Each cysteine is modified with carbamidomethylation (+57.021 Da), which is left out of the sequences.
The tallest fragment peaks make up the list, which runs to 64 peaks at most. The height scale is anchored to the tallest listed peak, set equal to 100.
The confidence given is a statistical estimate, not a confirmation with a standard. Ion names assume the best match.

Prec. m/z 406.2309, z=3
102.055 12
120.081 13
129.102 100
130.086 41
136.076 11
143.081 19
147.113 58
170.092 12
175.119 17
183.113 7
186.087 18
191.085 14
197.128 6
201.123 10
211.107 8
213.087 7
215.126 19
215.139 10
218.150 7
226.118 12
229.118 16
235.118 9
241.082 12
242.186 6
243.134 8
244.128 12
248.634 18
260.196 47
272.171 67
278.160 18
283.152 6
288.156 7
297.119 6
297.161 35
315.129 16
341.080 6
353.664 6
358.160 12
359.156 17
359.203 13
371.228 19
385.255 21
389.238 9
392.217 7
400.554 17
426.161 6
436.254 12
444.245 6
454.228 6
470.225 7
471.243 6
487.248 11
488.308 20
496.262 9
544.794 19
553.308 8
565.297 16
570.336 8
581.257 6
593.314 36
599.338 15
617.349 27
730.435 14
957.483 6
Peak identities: 147.113 -> y(1), 260.196 -> y(2), 389.238 -> y(3), 488.308 -> y(4), 617.349 -> y(5), 730.435 -> y(6), 544.794 -> y(9)++, 244.128 -> b(2), 359.156 -> b(3), 487.248 -> b(4), 957.483 -> b(8), 129.102 -> y(1)-H2O, 130.086 -> y(1)-NH3, 242.186 -> y(2)-H2O, 371.228 -> y(3)-H2O, 599.338 -> y(5)-H2O, 226.118 -> b(2)-H2O, 470.225 -> b(4)-NH3, 400.554 -> prec-NH3+++, 358.160 -> internal EVE, 471.243 -> internal IEVE, 102.055 -> immonium E
Peptide matches: {"KDDKIEVEIK": "99%"}
PTMs: none
Chemical formula: C53H93N13O19
Mass error: -0.2 ppm
Share of listed intensity explained: 46%
Bond coverage: 9 of 9
Protein: Trigger factor (tig, B9L6X4)
Position in protein: 98-107

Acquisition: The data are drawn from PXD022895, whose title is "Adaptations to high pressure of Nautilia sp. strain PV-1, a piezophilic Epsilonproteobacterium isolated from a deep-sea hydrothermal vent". Sample: Nautilia sp. PV-1. Conditions of this sample: strain: PV-1; material: cells; genome: NZ_CP026530. Peptides were generated by digestion with trypsin. Instrument | Q Exactive HF.